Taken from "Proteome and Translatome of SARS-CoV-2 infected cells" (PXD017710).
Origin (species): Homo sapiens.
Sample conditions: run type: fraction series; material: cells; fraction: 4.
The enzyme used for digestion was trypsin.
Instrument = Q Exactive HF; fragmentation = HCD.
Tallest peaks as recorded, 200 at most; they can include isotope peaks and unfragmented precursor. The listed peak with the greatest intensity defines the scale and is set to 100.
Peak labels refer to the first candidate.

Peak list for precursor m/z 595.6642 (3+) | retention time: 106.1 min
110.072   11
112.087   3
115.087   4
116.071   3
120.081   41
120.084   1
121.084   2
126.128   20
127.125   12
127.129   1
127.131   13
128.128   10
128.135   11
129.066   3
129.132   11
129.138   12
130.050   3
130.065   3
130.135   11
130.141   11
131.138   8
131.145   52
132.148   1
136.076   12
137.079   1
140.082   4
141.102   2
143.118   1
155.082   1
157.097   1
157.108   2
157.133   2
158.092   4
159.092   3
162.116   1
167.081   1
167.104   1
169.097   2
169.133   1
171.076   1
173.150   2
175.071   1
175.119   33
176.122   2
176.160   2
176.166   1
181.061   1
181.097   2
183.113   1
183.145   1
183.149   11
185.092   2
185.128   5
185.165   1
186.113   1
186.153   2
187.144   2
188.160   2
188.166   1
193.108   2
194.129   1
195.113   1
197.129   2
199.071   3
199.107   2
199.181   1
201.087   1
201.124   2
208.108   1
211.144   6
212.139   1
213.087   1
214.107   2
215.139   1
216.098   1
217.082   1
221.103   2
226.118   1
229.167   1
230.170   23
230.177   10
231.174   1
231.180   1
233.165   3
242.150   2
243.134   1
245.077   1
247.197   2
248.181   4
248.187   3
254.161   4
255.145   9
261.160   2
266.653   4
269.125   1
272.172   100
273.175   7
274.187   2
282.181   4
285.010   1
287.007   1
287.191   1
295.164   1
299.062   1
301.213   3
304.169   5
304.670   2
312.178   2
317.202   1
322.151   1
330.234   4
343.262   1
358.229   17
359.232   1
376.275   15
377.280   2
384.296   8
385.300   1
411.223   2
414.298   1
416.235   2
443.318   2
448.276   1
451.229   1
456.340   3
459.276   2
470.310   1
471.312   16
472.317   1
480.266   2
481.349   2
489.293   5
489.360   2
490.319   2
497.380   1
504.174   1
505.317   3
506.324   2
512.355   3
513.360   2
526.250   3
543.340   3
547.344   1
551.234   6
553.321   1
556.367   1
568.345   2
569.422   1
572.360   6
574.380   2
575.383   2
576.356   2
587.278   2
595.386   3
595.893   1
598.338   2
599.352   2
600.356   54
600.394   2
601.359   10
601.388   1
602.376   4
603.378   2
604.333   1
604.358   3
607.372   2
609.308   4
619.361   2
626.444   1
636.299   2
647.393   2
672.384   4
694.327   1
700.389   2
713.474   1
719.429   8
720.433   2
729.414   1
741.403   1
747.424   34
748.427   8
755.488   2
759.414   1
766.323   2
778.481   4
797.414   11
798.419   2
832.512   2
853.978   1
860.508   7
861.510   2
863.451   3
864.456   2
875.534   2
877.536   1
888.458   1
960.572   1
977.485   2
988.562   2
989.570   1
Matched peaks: 272.172 = y2, 600.356 = b3, 131.145 = reporter, 120.081 = immonium F, 747.424 = b4, 175.119 = y1, 230.170 = cleaved tag, 126.128 = reporter, 358.229 = b1, 471.312 = b2, 127.131 = reporter, 127.125 = reporter, 129.138 = reporter, 129.132 = reporter, 128.135 = reporter, 797.414 = y7, 130.135 = reporter, 130.141 = reporter, 183.149 = int. PL-CO, 128.128 = reporter, 601.359 = b3 13C, 255.145 = y2-NH3, 131.138 = reporter, 719.429 = a4, 748.427 = b4 13C, 273.175 = y2 13C, 860.508 = b5, 572.360 = a3, 211.144 = int. PL, 185.128 = int. LA, 330.234 = a1, 158.092 = y1-NH3, 254.161 = y2-H2O, 282.181 = int. PLA, 112.087 = immonium R-NH3, 526.250 = int. PLAED, 233.165 = int. FL-CO, 832.512 = a5, 587.278 = y5, 242.150 = int. LQ, 157.133 = int. LA-CO, 121.084 = immonium F 13C, 720.433 = a4 13C, 861.510 = b5 13C, 443.318 = a2, 157.108 = y1-H2O, 176.122 = y1 13C, 988.562 = b6, 798.419 = y7 13C, 261.160 = int. FL, 411.223 = int. PLAE, 185.092 = int. DP-CO, 132.148 = reporter 13C, 243.134 = int. LE, 215.139 = int. LE-CO, 231.174 = cleaved tag 13C, 213.087 = int. DP, 217.082 = int. ED-CO, 245.077 = int. ED, 201.087 = int. AE, 127.129 = reporter, 359.232 = b1 13C, 226.118 = int. QP, 729.414 = b4-H2O, 472.317 = b2 13C, 989.570 = b6 13C, 960.572 = a6
Top hit: [+229.1629]-QLEFLQPLAEDPR
Estimated confidence: very high, 99%
Also possible: none close
Modified residues: a TMT 6/10/11-plex tag on the N-terminus
Molecular formula: C78[13C]4H130N19[15N]O24
Matched intensity: 68%
Cleavages seen: 9 of 12
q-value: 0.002
From protein: Carbohydrate sulfotransferase 3 (CHST3, Q7LGC8)
Species: Homo sapiens
Precursor neutral mass: 1783.971 Da